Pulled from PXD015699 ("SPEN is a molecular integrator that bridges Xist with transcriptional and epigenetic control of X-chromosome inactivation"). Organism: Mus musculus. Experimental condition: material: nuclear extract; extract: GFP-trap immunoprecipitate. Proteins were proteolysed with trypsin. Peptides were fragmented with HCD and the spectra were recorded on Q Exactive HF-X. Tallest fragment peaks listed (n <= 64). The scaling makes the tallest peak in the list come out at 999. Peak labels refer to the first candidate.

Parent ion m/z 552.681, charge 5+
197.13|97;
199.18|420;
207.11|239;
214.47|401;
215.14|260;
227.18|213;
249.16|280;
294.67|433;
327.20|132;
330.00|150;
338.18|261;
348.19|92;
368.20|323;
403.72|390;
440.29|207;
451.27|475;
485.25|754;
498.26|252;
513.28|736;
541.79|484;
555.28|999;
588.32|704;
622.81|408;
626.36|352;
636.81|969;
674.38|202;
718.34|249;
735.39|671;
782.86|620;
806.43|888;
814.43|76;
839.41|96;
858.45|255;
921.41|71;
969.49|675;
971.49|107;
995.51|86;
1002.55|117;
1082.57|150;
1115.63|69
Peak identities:
ion	m/z
y2	338.18
y3	451.27
y4	588.32
y4(2+)	294.67
y5	735.39
y5(2+)	368.20
y6	806.43
y6(2+)	403.72
y7	969.49
y7(2+)	485.25
y8	1082.57
y8(2+)	541.79
b5	513.28
b6	626.36
b8	858.45
b9	995.51
b9(2+)	498.26
b10(2+)	555.28
b11(2+)	636.81
b12(2+)	718.34
b13(2+)	782.86
int(LL-28)	199.18
int(LL)	227.18
int(LYA)	348.19
Match: ARAVDLMTHNYYELLYAFHIYR (secure)
Molecular formula: C129H187N33O33S; Calculated monoisotopic mass: 2758.3690 Da; Matched intensity: 80%; Taxon: Mus musculus